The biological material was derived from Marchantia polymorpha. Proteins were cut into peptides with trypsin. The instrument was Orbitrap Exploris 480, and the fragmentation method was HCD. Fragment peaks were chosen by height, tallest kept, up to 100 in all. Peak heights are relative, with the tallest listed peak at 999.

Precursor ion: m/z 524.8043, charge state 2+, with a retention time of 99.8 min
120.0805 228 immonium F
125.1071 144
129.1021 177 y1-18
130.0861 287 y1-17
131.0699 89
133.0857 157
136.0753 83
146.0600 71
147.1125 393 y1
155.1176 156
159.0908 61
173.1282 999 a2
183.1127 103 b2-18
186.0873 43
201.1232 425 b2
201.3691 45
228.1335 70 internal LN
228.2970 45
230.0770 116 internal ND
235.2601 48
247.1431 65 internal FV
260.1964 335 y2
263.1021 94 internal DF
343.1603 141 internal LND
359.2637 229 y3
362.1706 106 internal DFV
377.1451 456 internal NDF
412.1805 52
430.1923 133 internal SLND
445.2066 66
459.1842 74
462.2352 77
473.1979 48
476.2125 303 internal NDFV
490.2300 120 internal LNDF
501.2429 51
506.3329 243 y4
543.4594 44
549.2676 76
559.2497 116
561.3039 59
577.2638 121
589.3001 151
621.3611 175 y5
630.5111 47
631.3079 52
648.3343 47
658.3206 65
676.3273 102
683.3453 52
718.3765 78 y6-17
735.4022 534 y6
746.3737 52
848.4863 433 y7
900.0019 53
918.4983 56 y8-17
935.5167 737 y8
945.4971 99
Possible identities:
1. LSLNDFVIK	secure, 99%
Modifications: none
Chemical formula: C49H81N11O14
Bond coverage: 8 of 8
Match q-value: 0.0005
Residues the ladder does not order: none